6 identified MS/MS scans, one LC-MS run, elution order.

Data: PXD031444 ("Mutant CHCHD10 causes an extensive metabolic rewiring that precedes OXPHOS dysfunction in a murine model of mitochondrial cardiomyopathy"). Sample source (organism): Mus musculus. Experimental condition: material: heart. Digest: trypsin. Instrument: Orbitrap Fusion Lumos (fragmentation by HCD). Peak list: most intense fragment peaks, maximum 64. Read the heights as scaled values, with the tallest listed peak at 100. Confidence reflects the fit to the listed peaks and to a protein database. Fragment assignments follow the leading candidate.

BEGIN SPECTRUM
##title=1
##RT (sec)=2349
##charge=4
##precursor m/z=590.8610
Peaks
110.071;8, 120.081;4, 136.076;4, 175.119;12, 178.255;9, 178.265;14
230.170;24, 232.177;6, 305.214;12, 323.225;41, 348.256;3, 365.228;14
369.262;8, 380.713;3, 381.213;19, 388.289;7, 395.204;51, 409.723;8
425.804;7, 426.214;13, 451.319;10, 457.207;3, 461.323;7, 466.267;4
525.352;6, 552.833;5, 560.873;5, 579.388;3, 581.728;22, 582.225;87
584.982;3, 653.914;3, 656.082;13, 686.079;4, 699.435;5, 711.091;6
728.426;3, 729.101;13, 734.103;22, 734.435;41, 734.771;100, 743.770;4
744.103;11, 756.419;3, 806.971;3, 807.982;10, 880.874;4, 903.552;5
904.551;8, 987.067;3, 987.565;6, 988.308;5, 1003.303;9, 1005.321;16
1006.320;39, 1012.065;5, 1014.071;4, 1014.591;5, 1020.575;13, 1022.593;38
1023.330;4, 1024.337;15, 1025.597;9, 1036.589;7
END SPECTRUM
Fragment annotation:
- y1 +R, 175.119
- y3 +GY, 395.204
- b1^2+ +[TMTpro]-K[TMTpro], 369.262
- b2^2+ +I, 425.804
- b3^2+ +A, 461.323
- b4^2+ +Q, 525.352
- b5^2+ +A, 560.873
- b10^3+, 656.082
- imm(Y), 136.076
- tag ion, 305.214
Top candidate: [TMTpro]-K[TMTpro]IAQAQGLK[TMTpro]DGYR 90%
Modifications: a TMTpro tag on the N-terminus, a TMTpro tag on K1 and a TMTpro tag on K9
Calculated mass: 2359.4157 Da
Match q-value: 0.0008
Organism: Mus musculus
Stretches of unproven order: Q6-D10, G11-Y12

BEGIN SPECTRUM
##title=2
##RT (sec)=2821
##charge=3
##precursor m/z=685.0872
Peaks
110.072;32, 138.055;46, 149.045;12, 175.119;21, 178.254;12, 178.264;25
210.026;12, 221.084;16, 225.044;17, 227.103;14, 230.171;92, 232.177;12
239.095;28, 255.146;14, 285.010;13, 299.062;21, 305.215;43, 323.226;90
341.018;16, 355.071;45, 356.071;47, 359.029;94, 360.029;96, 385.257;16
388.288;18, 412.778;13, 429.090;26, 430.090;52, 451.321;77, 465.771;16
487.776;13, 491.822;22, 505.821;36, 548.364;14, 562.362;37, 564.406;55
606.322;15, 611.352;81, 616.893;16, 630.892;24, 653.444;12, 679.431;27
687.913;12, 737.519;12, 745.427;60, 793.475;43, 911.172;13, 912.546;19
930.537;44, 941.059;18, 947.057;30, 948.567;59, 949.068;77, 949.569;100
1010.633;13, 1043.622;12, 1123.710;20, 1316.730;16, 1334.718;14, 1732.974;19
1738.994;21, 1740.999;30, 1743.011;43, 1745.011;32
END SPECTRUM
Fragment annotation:
- y1 +K[TMTpro], 451.321
- y2 +L, 564.406
- y3 +D, 679.431
- y4 +N, 793.475
- y5 +H, 930.537
- y5^2+, 465.771
- y6 +L, 1043.622
- y8 +SW, 1316.730
- b1 +[TMTpro]-K[TMTpro], 737.519
- b2^2+ +S, 412.778
- b3 +W, 1010.633
- b3^2+, 505.821
- b4 +L, 1123.710
- b4^2+, 562.362
- b5^2+ +H, 630.892
- b6^2+ +N, 687.913
- b7^2+ +D, 745.427
- imm(H), 110.072
- tag ion, 305.215
Top candidate: [TMTpro]-K[TMTpro]SWLHNDLK[TMTpro] 99%
Modifications: a TMTpro tag on the N-terminus, a TMTpro tag on K1 and a TMTpro tag on K9
Calculated mass: 2052.2302 Da
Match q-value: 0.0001
Organism: Mus musculus
Stretches of unproven order: none

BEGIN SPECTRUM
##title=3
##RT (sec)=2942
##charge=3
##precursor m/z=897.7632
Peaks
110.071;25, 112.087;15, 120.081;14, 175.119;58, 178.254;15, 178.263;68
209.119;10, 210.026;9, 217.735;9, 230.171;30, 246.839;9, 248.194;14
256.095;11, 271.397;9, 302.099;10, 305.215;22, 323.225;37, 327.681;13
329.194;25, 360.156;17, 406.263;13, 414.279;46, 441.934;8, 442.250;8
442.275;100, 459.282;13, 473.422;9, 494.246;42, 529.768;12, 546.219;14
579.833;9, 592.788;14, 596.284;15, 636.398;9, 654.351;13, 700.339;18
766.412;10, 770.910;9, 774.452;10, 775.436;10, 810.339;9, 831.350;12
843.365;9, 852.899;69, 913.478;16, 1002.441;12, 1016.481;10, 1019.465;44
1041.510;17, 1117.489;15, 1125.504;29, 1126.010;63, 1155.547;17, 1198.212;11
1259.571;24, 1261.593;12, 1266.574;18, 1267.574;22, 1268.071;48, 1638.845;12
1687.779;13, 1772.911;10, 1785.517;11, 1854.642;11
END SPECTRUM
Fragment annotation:
- y1 +R, 175.119
- y3 +QR, 459.282
- y14^2+, 852.899
- y17^2+ +FAD, 1019.465
- y19^2+ +PD, 1125.504
- b1 +[TMTpro]-H, 442.275
- b3 +PD, 654.351
- b3^2+, 327.681
- b6^2+ +FAD, 494.246
- b7^2+ +A, 529.768
- y3-17, 442.250
- y5-17, 700.339
- y8-17, 1041.510
- y9-17, 1155.547
- y14-17, 1687.779
- a1, 414.279
- internal PDF, 360.156
- internal PDFAD, 546.219
- imm(H), 110.071
- imm(R-17), 112.087
- imm(F), 120.081
- tag ion, 305.215
- y19^2+ M+1, 1126.010
Top candidate: [TMTpro]-HPDFADAC[Carbamidomethyl]GLMNNNIEEQRR 90%
Modifications: a TMTpro tag on the N-terminus and carbamidomethylation on C8
Calculated mass: 2690.2614 Da
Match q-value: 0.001
Organism: Mus musculus
Stretches of unproven order: P2-D3, F4-D6, C8-E17, Q18-R19

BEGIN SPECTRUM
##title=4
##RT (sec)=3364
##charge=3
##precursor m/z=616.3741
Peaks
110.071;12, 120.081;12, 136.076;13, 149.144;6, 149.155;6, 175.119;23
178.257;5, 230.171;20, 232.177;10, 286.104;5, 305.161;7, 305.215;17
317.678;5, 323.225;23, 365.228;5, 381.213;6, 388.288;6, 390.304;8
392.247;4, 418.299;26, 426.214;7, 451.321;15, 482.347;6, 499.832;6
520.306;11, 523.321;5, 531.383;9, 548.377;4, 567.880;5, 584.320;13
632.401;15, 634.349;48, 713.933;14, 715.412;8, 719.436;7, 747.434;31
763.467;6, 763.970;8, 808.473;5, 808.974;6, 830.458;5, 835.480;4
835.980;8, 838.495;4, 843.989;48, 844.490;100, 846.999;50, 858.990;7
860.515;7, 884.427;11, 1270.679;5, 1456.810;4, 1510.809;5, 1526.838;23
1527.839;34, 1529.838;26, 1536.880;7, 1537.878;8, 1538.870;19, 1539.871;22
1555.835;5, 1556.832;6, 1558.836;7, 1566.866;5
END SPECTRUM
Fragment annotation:
- y1 +R, 175.119
- y4 +YVF, 584.320
- y7 +GNE, 884.427
- y9^2+ +IK[TMTpro], 715.412
- b1 +[TMTpro]-I, 418.299
- b2 +I, 531.383
- b3^2+ +K[TMTpro], 482.347
- b5^2+ +GN, 567.880
- b6^2+ +E, 632.401
- b7^2+ +Y, 713.933
- b8^2+ +V, 763.467
- y2-17, 305.161
- a1, 390.304
- imm(F), 120.081
- imm(Y), 136.076
- tag ion, 305.215
- b8^2+ M+1, 763.970
Top candidate: [TMTpro]-IIK[TMTpro]GNEYVFR 99%
Modifications: a TMTpro tag on the N-terminus and a TMTpro tag on K3
Calculated mass: 1846.0962 Da
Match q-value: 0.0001
Organism: Mus musculus
Stretches of unproven order: G4-N5

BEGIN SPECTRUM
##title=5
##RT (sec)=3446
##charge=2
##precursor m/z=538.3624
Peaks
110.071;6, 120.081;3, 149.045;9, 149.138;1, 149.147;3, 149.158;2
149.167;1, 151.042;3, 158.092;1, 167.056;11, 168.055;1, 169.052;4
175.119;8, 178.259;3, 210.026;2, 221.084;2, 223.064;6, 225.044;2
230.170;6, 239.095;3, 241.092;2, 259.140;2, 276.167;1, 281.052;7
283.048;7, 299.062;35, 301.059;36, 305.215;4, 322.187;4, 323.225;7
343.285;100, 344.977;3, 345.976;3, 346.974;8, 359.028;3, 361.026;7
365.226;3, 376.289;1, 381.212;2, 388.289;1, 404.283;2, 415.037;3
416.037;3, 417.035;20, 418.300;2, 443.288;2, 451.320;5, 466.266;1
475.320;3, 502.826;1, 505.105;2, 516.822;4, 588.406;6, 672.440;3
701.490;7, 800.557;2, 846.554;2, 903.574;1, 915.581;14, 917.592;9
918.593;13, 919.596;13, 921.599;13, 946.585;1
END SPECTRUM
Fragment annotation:
- y1 +R, 175.119
- y2 +T, 276.167
- y6, 672.440
- b1 +[TMTpro]-V, 404.283
- b2 +A, 475.320
- b3 +L, 588.406
- b4 +L, 701.490
- b5 +V, 800.557
- y1-17, 158.092
- y2-17, 259.140
- a1, 376.289
- tag ion, 305.215
Top candidate: [TMTpro]-VALLVTR 90%
Modifications: a TMTpro tag on the N-terminus
Calculated mass: 1074.7086 Da
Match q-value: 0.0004
Organism: Mus musculus
Stretches of unproven order: none

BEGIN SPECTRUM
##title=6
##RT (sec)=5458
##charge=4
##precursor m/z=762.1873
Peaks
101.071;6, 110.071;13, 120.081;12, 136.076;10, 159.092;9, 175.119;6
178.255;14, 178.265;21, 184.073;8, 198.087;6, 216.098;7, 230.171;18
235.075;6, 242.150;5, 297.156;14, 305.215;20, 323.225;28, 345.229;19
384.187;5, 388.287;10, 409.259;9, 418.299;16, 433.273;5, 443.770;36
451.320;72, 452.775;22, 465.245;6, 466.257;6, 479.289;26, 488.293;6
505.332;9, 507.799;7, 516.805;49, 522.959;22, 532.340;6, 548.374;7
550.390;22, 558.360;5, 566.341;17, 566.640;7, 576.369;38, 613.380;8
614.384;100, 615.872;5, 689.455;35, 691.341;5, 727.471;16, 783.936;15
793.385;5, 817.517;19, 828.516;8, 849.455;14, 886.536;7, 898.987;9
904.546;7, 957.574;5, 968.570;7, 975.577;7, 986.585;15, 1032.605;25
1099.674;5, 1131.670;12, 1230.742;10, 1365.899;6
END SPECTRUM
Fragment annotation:
- y1 +K[TMTpro], 451.320
- y2 +Y, 614.384
- y3 +I, 727.471
- y4 +T, 828.516
- y6 +GT, 986.585
- y7 +L, 1099.674
- b1 +[TMTpro]-I, 418.299
- b2 +S, 505.332
- b3 +A, 576.369
- b4 +L, 689.455
- b5 +Q, 817.517
- b6 +S, 904.546
- b7 +A, 975.577
- b8 +G, 1032.605
- b9 +V, 1131.670
- b10 +V, 1230.742
- y6-18, 968.570
- b3-18, 558.360
- b6-18, 886.536
- b7-18, 957.574
- a3, 548.374
- internal QS-18, 198.087
- internal QS, 216.098
- internal SM[Oxidation], 235.075
- internal LQ, 242.150
- internal PAQ, 297.156
- internal SPAQ, 384.187
- imm(Q), 101.071
- imm(Y), 136.076
- tag ion, 305.215
Top candidate: [TMTpro]-ISALQSAGVVVSM[Oxidation]SPAQLGTTIYK[TMTpro] 99%
Modifications: a TMTpro tag on the N-terminus, oxidation on M13 and a TMTpro tag on K24
Calculated mass: 3044.7077 Da
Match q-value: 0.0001
Organism: Mus musculus
Stretches of unproven order: V11-Q17, G19-T20